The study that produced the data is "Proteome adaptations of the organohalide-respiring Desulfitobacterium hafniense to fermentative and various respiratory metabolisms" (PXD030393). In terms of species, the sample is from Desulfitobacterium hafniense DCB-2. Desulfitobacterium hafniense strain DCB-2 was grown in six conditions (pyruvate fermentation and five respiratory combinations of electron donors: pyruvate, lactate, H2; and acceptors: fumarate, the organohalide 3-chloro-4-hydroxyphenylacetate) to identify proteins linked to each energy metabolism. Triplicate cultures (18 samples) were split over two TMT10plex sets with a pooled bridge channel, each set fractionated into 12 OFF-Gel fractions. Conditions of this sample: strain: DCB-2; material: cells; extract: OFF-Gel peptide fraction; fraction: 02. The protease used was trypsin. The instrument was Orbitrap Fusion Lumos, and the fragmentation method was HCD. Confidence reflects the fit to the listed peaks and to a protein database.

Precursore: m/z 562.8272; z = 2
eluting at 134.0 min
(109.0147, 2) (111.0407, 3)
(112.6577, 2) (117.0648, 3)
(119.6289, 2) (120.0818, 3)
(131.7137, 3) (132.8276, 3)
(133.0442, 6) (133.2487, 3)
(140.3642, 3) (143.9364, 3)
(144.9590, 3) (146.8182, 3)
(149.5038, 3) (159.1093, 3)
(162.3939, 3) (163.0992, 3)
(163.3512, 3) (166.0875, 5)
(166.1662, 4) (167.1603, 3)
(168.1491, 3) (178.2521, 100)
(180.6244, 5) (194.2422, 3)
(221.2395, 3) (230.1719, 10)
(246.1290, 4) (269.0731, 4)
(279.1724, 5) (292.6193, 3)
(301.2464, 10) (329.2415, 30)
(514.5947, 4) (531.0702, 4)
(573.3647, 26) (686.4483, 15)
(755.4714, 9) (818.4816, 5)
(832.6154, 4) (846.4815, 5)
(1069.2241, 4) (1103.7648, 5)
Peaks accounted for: y1 166.0875, y2 279.1724, b1 329.2415, b3 573.3647, b4 686.4483, b5 846.4815, a1 301.2464, a5 818.4816, F immonium 120.0818, C(cam) immonium 133.0442, tag ion 230.1719
Proposed peptide: (tmt)-VPFLC(cam)LF
Assignment confidence: very likely
Modified residues: a TMT 6/10/11-plex tag on the N-terminus and carbamidomethylation on C5; Theoretical neutral mass: 1123.6303 Da; Error: +8.5 ppm; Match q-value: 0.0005; Protein's organism: Desulfitobacterium hafniense; Order not fixed by the main ion series: P2-F3